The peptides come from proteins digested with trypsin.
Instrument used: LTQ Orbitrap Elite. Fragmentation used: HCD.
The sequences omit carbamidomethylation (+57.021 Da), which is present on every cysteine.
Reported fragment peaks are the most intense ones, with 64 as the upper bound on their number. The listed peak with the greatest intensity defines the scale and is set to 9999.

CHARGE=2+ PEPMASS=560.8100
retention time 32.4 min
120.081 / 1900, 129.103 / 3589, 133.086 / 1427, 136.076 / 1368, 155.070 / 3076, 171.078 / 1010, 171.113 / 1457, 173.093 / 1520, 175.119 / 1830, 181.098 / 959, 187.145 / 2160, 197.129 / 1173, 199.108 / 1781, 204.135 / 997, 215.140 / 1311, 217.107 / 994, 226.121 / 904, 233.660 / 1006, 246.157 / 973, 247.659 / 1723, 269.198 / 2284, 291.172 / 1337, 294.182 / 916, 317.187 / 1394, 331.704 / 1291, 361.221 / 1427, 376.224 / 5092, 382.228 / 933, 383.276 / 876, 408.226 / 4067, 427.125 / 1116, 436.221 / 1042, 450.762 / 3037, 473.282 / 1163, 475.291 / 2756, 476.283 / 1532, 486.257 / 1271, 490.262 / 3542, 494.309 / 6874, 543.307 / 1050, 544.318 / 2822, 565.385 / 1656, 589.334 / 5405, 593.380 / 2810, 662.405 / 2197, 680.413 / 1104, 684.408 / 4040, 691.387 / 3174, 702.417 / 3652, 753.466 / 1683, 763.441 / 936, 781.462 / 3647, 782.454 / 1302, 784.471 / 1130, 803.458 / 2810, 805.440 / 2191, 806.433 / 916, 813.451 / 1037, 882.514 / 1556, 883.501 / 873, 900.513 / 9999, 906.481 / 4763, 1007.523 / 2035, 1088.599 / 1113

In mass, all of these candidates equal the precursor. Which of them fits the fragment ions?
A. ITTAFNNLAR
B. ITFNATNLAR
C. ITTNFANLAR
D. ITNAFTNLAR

Pick C, ITTNFANLAR.

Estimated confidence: 0.99
Marked peaks: imm. F at 120.081, y1 at 175.119, a2 at 187.145, b2-H2O at 197.129, b2 at 215.140, y2 at 246.157, y4 at 473.282, y5 at 544.318, y6 at 691.387, y7 at 805.440, y8 at 906.481, y9 at 1007.523